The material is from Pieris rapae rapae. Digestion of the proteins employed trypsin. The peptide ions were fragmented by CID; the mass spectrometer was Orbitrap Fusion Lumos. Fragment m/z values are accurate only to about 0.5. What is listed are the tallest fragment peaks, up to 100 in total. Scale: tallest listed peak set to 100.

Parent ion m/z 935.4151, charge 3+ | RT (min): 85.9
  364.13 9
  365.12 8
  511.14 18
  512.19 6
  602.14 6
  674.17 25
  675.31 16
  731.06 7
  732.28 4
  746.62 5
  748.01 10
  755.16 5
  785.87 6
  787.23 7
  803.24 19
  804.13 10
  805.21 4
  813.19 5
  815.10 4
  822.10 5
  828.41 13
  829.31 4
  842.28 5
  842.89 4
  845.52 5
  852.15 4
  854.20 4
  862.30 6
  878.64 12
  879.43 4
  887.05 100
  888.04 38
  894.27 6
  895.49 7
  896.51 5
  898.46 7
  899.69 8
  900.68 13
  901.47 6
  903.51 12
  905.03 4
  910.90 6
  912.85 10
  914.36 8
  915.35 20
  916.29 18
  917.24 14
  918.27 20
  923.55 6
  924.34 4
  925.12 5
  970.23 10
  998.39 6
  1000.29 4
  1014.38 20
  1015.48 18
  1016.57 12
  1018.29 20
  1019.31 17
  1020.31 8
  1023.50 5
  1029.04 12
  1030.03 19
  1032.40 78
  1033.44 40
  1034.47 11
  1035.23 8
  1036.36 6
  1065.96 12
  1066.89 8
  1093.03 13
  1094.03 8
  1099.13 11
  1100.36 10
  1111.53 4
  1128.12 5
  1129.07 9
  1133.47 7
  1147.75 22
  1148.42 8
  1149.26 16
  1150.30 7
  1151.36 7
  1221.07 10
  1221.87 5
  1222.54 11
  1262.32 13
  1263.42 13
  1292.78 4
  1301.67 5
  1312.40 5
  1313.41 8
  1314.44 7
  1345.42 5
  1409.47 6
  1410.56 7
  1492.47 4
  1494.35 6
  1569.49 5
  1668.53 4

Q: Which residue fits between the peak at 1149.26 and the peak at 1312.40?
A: Observed 163.14, residue mass 163.06, matched to tyrosine (Y).

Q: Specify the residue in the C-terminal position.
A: Lysine (K)

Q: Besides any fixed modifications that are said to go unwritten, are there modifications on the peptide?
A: The answer is yes: carbamidomethylation on C24.

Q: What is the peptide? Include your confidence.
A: VATYNAGAGGAVPSEFYMSQEYFC[+57.0215]GK
Chance of being right: 0.99

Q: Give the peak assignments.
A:
ion	m/z
y(3)	364.13
y(4)	511.14
y(4) M+1	512.19
y(5)	674.17
b(9)-H2O	787.23
y(6)	803.24
y(6) M+1	804.13
b(17)++	828.41
b(10)	862.30
y(14)++	887.05
y(7)-NH3	914.36
b(11)-H2O	915.35
b(12)-H2O	1014.38
y(8)	1018.29
y(18)++	1029.04
b(12)	1032.40
b(12) M+1	1033.44
b(21)++	1065.96
y(20)++	1093.03
b(22)++	1147.75
y(9)	1149.26
y(9) M+1	1150.30
b(23)++	1221.07
y(10)	1312.40

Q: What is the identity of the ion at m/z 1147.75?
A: m/z 1147.75: b(22)++, the first 22 residues (VATYNAGAGGAVPSEFYMSQEY), charge 2+.

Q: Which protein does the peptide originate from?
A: Uncharacterized protein (PIBRA_LOCUS1429, A0A9P0SUT7, Pieris brassicae), residues 113 to 138; number of other genes with the same peptide: 1.

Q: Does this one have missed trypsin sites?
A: Missed cleavages: none.

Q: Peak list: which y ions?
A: y3, y4, y5, y6, y8, y9, y10, y14, y18 and y20.